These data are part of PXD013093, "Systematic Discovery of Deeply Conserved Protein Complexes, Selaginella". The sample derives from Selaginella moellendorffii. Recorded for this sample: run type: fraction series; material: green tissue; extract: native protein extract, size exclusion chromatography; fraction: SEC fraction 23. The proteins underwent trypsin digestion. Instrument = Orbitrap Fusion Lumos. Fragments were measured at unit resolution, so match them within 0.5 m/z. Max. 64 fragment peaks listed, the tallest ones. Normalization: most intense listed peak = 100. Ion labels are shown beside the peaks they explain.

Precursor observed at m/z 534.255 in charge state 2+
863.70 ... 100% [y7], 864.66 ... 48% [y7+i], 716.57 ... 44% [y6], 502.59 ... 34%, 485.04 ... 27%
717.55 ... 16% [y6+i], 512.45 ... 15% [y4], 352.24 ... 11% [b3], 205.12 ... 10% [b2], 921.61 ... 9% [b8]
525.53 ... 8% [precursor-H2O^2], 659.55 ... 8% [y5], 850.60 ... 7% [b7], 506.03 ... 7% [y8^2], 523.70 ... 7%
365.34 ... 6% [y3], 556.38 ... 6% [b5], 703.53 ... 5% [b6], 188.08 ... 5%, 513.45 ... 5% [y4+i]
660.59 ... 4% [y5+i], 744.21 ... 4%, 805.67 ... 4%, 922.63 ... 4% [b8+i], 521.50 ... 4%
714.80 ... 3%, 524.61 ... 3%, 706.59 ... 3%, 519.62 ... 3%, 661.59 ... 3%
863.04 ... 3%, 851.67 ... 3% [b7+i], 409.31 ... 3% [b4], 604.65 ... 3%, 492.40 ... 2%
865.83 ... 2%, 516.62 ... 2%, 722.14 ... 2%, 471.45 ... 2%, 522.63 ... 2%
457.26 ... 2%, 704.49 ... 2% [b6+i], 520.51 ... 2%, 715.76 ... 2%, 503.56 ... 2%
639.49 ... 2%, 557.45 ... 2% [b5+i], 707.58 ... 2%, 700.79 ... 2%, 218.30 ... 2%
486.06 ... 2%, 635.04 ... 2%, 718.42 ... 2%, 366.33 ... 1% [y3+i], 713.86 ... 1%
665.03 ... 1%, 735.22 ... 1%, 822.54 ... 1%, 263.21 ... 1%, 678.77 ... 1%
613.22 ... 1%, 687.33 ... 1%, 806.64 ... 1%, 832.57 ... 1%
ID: GM[Oxidation]FGFFFAK
Probability: 0.99
Other possibilities: nothing close
Calculated mass: 1066.4946 Da
Intensity explained: 68%
Bonds covered: 8 of 8
Species: Selaginella moellendorffii